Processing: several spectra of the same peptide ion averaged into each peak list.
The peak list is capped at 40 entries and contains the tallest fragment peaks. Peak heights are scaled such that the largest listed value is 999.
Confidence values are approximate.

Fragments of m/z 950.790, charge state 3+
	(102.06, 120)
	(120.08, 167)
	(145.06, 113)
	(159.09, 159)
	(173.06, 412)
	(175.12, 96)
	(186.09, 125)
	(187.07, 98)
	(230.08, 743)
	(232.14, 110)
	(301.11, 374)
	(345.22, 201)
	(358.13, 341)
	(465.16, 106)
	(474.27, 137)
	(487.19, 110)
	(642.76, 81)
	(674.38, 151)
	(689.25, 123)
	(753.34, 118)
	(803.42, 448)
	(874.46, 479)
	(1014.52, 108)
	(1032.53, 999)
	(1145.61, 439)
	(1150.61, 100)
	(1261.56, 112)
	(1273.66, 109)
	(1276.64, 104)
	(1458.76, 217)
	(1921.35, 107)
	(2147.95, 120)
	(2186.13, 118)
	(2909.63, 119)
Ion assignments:
1032.53: y10
230.08: b2
874.46: y8
803.42: y7
1145.61: y11
173.06: b1
301.11: b3
358.13: b4
1458.76: y14
345.22: y3
120.08: immonium F
159.09: immonium W
674.38: y6
474.27: y4
186.09: GQ internal
102.06: immonium E
145.06: a1
232.14: y2
1273.66: y12
1014.52: y10-18
465.16: DSDF internal
175.12: y1
Peptide call: [Carbamyl]-EGAGWDSDFLASIGQQLGTAESLELGR
Confidence: high, 99%
Elemental formula: C122H188N34O45 | Matched intensity: 82% | From protein: Putative acyl-CoA dehydrogenase AidB (aidB, P33224)

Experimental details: Organism of origin: Escherichia coli. The technique used to fragment the peptides was HCD.